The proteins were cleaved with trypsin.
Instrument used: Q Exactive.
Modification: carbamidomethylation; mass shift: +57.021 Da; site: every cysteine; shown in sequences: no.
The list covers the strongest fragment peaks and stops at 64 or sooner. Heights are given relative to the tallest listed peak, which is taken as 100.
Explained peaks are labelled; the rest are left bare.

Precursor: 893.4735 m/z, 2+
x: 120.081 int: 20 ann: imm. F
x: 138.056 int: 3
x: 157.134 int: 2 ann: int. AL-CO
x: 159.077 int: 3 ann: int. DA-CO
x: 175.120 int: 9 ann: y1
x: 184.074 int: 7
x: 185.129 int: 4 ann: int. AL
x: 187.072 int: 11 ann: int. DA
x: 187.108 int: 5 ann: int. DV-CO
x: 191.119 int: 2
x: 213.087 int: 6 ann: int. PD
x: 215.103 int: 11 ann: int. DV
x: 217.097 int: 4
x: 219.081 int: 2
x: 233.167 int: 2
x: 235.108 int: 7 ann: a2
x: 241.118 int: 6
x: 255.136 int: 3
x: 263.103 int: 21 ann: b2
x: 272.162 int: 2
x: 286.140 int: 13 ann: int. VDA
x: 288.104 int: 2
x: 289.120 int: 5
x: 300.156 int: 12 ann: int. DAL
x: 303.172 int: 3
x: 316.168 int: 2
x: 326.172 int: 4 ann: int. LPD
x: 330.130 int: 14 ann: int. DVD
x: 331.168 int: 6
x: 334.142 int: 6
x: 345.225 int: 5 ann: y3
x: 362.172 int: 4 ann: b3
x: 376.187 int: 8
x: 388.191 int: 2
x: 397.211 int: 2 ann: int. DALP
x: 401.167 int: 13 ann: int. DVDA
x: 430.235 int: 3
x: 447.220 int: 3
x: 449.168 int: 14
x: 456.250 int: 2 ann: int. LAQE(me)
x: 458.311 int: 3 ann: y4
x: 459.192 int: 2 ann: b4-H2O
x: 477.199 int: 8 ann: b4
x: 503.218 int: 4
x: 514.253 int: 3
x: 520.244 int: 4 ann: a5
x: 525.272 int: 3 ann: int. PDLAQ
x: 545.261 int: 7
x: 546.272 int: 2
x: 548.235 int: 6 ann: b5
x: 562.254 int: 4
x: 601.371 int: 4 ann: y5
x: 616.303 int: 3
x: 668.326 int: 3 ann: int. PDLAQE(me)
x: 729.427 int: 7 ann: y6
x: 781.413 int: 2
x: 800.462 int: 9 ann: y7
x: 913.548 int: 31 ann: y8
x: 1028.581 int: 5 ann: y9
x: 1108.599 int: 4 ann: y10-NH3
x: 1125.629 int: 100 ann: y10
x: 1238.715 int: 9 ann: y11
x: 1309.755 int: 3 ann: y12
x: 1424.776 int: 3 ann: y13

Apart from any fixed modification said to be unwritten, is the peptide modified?
Yes, methylation on E12.

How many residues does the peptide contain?
16 residues long.

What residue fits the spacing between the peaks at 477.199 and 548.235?
Here the gap is 71.036, a match for alanine (A) with its residue mass of 71.037.

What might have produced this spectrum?
FDVDALPDLAQE(me)LGIR (90%)

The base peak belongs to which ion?
At m/z 1125.629 the ion is y10, which denotes the last 10 residues (PDLAQELGIR), charge 1+.

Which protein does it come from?
Thioredoxin II (NCU06556, F5HBN4), residues 99 to 114.

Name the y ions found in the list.
y1, y3, y4, y5, y6, y7, y8, y9, y10, y11, y12 and y13.

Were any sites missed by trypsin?
No missed cleavages.